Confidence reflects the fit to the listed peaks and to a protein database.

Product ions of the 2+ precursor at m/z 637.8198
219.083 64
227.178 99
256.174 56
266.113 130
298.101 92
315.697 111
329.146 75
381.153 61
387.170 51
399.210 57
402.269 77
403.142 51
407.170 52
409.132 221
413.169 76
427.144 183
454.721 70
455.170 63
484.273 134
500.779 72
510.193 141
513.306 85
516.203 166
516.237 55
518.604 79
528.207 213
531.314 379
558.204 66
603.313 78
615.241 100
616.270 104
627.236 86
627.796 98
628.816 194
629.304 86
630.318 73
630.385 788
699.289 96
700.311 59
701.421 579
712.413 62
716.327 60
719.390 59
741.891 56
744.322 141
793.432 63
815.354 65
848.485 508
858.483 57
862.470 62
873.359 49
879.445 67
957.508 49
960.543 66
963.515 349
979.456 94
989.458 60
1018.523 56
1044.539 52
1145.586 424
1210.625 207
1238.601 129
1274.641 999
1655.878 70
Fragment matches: 402.269 = y4, 531.314 = y5 +E, 630.385 = y6 +V, 315.697 = y6²⁺, 701.421 = y7 +A, 848.485 = y8 +F, 963.515 = y9 +D, 1145.586 = y11 +Q[-17.0265]A, 427.144 = b4, 744.322 = b7 +FAV, 873.359 = b8 +E, 513.306 = y5-H2O, 409.132 = b4-H2O, 627.236 = b6-H2O, 716.327 = a7, 628.816 = prec-H2O²⁺, 629.304 = prec-NH3²⁺, 298.101 = internal Q[-17.0265]AD
Possible sequences:
1. EQ[-17.0265]ADFAVEALAK: 0.70
2. none of these: 0.30

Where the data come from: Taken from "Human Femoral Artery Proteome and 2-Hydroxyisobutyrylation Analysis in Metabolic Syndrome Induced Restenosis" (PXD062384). This one is from Homo sapiens. Proteolytic enzyme: trypsin. Instrument = timsTOF Pro. The peak lists were processed by MaxQuant, which moves fragments of known charge to their 1+ m/z.